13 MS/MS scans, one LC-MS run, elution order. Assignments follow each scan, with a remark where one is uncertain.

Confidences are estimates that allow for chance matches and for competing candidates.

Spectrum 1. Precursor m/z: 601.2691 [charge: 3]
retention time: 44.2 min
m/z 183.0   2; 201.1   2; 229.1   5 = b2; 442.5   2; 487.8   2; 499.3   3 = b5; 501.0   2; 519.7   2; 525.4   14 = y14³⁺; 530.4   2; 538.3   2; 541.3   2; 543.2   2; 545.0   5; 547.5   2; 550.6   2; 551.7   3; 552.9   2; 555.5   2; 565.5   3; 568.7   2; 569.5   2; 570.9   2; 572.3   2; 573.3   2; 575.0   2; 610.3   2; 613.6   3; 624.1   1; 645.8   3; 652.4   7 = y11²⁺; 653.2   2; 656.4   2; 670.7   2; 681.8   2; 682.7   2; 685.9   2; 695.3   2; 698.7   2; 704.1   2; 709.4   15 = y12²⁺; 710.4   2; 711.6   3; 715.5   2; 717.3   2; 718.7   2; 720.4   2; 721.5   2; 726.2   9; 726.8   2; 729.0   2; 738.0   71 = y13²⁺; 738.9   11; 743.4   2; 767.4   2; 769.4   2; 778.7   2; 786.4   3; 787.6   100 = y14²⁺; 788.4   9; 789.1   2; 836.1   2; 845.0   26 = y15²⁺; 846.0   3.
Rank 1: LDVGNFSWGSECCTRK
ID confidence: very likely, 90%

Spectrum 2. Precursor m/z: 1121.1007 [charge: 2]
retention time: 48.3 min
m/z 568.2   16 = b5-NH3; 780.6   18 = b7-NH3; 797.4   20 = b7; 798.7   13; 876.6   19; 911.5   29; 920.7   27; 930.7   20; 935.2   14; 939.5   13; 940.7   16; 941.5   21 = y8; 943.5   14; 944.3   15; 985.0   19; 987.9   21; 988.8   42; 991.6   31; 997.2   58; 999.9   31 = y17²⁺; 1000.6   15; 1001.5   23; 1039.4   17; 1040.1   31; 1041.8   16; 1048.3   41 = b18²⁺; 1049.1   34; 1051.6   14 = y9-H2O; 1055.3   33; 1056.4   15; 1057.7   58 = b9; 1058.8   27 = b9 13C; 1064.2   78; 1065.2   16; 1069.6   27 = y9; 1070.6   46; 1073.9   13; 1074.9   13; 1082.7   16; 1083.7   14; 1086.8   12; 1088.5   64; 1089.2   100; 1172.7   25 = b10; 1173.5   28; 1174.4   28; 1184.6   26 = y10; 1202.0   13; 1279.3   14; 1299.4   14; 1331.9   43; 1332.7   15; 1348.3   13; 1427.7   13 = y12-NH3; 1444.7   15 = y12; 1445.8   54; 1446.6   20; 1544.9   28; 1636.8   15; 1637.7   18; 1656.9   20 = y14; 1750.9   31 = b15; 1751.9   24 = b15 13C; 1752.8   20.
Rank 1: DKLNNLVLFDKATYDKLCK
ID confidence: very likely, 90%

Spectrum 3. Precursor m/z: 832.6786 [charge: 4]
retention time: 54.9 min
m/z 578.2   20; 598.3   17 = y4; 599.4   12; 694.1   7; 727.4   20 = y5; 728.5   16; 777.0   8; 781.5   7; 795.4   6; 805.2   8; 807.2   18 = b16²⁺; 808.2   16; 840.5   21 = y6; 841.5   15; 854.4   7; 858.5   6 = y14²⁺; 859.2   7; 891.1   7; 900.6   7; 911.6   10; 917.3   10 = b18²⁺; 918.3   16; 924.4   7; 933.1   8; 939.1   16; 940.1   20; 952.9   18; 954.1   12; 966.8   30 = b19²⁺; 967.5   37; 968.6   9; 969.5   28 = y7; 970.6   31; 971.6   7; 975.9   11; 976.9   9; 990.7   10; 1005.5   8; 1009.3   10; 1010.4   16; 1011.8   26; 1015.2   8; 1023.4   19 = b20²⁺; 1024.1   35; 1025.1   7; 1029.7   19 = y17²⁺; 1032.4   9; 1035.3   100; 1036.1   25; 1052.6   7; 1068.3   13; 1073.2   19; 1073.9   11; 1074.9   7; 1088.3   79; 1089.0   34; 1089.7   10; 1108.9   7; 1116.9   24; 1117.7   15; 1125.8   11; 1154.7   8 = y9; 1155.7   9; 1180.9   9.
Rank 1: LLACIASRPGQCGRADGYVLEGKELEFYLR
ID confidence: very likely, 90%

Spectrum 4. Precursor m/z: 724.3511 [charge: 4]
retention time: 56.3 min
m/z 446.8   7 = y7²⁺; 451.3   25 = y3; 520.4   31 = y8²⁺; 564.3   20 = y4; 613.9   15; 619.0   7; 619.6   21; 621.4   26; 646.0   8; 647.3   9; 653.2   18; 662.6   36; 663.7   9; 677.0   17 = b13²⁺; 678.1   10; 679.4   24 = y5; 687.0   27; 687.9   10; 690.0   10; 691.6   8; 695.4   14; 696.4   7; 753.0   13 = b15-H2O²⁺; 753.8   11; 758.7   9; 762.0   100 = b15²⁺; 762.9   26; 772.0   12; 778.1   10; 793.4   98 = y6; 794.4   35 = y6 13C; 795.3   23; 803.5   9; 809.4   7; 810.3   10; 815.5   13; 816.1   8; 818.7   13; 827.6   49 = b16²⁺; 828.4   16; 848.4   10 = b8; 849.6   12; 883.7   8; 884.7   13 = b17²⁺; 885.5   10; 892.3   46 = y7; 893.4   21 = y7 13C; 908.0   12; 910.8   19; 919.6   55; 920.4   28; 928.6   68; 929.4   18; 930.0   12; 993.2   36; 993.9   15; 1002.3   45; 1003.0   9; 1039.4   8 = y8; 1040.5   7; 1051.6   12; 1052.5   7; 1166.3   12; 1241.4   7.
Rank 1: QVHPDTGISSKAMGIMNSFVNDIFER as its M+1 isotope
ID confidence: very likely, 90%
Intensity explained: 40%
Order taken from the database: Q1-I8, S9-M13, G14-I15, F24-R26

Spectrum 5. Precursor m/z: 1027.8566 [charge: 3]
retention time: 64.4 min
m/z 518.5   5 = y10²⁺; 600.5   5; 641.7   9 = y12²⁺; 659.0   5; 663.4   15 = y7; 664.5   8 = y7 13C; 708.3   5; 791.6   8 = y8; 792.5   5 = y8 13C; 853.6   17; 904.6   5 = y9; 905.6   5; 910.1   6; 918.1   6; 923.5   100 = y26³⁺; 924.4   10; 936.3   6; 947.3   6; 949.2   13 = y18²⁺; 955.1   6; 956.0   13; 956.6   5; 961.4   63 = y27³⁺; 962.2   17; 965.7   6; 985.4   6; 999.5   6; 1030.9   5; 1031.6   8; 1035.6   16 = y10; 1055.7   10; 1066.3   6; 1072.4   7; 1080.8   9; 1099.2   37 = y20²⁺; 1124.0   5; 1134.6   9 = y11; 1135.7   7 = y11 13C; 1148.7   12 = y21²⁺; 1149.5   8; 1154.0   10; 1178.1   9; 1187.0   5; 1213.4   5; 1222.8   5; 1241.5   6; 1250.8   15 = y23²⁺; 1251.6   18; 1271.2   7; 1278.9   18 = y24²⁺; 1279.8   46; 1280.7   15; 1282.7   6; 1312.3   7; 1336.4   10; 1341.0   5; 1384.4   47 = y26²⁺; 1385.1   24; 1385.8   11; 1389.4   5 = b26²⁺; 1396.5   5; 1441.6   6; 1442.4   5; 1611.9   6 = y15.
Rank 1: SINPLGGFVHYGEVTNDFVMLKGCVVGTK
ID confidence: very likely, 90%

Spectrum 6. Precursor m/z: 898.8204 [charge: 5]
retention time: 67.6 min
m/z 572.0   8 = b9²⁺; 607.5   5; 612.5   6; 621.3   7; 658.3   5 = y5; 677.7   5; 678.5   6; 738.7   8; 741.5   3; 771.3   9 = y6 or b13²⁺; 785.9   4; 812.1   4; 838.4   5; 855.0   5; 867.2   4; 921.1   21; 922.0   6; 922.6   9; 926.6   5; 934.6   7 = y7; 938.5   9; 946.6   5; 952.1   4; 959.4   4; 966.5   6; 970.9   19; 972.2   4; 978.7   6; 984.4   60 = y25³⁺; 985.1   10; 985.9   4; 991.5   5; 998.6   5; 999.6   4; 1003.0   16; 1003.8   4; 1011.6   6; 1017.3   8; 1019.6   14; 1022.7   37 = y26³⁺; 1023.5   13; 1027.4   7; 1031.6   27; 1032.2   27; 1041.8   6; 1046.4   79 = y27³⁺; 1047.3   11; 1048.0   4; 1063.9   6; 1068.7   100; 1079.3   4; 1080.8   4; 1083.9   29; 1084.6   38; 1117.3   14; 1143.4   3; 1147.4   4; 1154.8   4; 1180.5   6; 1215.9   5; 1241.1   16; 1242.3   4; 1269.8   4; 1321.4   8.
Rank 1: GYFDEEMNRVLADPSDDTKGFFDPNTHENLTYLQLLER
ID confidence: very likely, 90%
Intensity explained: 26%
Order taken from the database: G1-R9, V10-L11, P14-T31, Y32-L33, Q34-R38

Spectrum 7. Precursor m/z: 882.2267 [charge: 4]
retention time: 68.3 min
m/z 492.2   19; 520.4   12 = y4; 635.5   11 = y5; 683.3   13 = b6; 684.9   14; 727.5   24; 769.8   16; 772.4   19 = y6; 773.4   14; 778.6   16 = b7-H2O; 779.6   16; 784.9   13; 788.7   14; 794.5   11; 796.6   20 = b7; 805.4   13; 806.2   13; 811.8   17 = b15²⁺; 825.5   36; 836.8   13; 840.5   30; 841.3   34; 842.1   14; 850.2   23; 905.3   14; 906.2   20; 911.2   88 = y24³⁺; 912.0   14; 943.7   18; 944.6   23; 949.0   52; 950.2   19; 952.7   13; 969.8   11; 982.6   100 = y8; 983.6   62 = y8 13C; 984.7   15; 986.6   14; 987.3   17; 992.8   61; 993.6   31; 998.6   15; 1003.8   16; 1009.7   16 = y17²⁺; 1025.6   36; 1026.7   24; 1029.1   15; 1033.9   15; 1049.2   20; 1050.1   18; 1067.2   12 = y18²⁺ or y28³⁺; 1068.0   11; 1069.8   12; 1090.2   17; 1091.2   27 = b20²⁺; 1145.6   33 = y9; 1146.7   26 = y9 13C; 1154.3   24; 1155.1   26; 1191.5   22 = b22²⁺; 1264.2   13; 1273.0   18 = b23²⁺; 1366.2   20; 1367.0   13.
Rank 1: EVVNKLIPDSIGKDIEKACQSIYPLHDVFVR
ID confidence: very likely, 90%

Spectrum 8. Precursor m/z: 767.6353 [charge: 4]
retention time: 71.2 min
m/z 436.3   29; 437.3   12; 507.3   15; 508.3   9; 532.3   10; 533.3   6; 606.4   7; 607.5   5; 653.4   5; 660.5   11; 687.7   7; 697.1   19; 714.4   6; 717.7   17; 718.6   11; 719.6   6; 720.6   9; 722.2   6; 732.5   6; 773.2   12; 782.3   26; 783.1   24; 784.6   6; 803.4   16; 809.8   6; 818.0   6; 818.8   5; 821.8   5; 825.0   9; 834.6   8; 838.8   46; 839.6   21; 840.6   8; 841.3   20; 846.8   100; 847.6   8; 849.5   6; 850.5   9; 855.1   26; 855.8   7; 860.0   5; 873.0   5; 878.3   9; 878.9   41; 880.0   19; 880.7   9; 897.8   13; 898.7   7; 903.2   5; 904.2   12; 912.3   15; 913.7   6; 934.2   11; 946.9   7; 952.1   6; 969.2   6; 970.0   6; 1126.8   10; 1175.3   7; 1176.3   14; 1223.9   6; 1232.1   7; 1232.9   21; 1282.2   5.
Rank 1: no peptide assigned

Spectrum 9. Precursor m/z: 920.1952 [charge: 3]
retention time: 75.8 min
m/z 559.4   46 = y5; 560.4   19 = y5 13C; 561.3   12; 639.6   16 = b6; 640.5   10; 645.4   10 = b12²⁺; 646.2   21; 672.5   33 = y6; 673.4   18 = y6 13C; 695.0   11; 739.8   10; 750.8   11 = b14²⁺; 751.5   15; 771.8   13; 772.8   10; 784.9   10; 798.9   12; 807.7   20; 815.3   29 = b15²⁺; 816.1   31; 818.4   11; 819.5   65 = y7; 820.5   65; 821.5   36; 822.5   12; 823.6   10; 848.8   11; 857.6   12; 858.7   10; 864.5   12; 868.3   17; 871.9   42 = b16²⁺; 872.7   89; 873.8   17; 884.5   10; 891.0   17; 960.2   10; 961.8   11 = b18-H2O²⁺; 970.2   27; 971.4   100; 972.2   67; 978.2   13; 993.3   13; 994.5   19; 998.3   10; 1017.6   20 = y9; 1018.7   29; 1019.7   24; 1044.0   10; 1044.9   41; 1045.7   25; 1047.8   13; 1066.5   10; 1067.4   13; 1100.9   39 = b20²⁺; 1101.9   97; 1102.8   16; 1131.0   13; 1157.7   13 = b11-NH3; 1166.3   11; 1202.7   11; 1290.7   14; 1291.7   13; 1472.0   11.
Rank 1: KAQLVVIAHDVDPIELVVFLPALCR
ID confidence: very likely, 90%

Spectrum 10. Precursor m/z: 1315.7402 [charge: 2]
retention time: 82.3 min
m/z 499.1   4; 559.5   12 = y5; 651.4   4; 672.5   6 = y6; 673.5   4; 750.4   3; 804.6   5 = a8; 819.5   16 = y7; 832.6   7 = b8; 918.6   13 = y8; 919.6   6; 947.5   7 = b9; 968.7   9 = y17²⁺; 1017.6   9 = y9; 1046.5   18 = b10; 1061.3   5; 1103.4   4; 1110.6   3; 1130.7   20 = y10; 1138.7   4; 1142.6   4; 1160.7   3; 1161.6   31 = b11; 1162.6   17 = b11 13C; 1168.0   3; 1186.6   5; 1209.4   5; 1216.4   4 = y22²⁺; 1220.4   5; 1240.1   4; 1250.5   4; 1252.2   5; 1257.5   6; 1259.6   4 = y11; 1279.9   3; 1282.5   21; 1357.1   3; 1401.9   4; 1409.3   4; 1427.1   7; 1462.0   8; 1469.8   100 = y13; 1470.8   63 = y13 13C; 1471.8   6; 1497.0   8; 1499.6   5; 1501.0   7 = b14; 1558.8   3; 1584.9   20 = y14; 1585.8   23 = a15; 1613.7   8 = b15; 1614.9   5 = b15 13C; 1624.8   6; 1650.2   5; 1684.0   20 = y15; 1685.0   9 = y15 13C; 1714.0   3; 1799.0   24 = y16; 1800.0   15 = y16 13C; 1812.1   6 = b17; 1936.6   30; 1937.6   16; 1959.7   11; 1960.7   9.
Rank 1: AQLVVIAHDVDPIELVVFLPALCR
ID confidence: very likely, 90%

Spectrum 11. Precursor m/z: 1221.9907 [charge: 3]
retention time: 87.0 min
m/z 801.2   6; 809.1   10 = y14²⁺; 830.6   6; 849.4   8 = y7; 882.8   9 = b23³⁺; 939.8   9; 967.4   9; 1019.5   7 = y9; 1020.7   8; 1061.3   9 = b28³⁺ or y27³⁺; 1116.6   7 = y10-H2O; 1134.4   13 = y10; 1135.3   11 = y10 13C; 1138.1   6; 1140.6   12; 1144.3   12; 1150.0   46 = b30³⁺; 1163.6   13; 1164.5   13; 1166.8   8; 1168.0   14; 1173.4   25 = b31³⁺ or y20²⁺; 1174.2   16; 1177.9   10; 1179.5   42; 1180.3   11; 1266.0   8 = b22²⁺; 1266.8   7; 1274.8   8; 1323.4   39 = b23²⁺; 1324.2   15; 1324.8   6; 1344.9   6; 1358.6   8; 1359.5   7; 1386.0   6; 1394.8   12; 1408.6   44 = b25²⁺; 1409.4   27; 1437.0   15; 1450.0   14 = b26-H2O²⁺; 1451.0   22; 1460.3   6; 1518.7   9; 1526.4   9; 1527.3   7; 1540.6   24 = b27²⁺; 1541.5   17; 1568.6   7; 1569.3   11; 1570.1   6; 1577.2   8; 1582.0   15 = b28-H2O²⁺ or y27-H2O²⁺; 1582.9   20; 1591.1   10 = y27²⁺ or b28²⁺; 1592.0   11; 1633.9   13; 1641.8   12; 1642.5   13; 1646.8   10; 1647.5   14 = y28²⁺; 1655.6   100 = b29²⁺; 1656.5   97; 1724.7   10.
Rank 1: ISGLIYEETRGVLKVFLENVIRDAVTYTEHAK
ID confidence: very likely, 90%
Intensity explained: 41%
Order taken from the database: I1-L4, I5-E18, N19-R22, A24-V25, T26-Y27, T28-E29, A31-K32

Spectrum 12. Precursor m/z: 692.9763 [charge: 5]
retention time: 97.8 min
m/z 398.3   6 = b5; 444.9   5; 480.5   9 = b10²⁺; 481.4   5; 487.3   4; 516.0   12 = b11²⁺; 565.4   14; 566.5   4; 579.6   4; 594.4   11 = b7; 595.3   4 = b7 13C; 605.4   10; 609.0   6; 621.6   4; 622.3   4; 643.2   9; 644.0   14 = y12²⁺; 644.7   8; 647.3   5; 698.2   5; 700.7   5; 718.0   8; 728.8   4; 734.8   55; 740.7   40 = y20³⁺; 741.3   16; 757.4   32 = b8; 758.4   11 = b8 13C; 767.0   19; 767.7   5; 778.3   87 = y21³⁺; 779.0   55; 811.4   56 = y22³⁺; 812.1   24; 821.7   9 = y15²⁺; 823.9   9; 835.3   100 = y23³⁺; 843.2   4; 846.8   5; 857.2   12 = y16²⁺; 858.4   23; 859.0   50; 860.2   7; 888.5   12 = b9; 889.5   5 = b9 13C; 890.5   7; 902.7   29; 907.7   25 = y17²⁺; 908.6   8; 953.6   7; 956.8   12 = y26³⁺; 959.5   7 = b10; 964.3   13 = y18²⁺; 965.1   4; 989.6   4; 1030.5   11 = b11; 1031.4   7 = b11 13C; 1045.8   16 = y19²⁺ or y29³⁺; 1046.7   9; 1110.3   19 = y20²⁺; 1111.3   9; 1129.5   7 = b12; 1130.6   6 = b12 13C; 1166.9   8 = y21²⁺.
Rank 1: IGVGAPVYMAAVLEYLTAEILELAGNAARDNKK
ID confidence: near certain, 99%
Intensity explained: 55%
Order taken from the database: I1-A5, P6-V7, E14-Y15, E19-L21, E22-K33

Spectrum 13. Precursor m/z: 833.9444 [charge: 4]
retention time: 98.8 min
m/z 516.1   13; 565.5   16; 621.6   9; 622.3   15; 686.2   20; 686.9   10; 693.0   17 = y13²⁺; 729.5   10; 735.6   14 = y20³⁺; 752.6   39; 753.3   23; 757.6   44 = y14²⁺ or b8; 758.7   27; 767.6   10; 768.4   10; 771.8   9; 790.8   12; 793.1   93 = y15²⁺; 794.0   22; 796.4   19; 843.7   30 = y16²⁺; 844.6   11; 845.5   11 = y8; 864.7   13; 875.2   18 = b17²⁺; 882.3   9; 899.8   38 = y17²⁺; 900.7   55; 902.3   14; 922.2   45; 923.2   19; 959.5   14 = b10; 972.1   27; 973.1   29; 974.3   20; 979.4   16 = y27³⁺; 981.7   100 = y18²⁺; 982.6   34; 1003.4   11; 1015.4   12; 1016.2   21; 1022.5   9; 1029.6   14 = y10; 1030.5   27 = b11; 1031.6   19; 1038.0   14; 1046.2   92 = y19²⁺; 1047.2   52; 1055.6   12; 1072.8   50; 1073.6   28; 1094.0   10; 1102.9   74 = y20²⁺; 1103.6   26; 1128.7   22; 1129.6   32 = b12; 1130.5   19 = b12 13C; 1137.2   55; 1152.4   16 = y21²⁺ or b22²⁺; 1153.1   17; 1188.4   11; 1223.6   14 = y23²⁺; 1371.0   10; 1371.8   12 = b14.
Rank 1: IGVGAPVYMAAVLEYLTAEILELAGNAARDNK
ID confidence: very likely, 90%
Intensity explained: 43%
Order taken from the database: I1-A5, P6-M9, A18-E19, I20-E22, L23-A24, G25-K32

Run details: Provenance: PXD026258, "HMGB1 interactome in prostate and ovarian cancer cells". Species: Homo sapiens. Conditions of this sample: material: cancer cells. Digest: trypsin. Mass spectrometer LTQ Orbitrap Velos, fragmentation CID. Fragment m/z values are accurate only to about 0.5.